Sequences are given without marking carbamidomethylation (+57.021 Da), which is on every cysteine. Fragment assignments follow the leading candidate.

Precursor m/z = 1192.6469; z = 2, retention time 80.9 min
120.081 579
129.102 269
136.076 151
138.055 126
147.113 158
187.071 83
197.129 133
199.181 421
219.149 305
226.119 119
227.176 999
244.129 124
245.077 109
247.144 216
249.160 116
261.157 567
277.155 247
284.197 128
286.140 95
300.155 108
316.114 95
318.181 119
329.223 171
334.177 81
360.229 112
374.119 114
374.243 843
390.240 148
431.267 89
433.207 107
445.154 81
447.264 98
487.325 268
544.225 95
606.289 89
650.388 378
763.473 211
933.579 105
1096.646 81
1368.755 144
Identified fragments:
m/z 147.11: y1
m/z 261.16: y2
m/z 487.33: y4
m/z 650.39: y5
m/z 763.47: y6
m/z 933.58: y8
m/z 1096.65: y9
m/z 1368.76: y12
m/z 227.18: b2
m/z 374.24: b3
m/z 129.10: y1-H2O
m/z 244.13: y2-NH3
m/z 199.18: a2
m/z 187.07: int(AD)
m/z 219.15: int(FV-CO)
m/z 245.08: int(DE)
m/z 247.14: int(FV)
m/z 249.16: int(IY-CO)
m/z 277.16: int(IY)
m/z 284.20: int(GII)
m/z 286.14: int(VAD)
m/z 316.11: int(ADE)
m/z 318.18: int(FVA)
m/z 334.18: int(YGI)
m/z 360.23: int(LFV)
m/z 374.12: int(DEE)
m/z 390.24: int(IIY)
m/z 431.27: int(LFVA)
m/z 433.21: int(FVAD)
m/z 445.15: int(ADEE)
m/z 447.26: int(YGII)
m/z 120.08: immonium F
m/z 136.08: immonium Y
Peptide call: LLFVADEEVGSQYGIIYLLNK (99%)
PTMs: none
Theoretical neutral mass: 2383.2675 Da
Cleavages seen: 10 of 20
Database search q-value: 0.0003
Organism: Treponema denticola
Measured neutral mass: 2383.279 Da

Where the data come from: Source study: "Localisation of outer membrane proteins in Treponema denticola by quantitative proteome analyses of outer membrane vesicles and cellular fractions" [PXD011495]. Species of origin: Treponema denticola ATCC 35405. Recorded for this sample: strain: ATCC 35405. The digesting enzyme was trypsin. MS/MS on Q Exactive, fragmentation by HCD.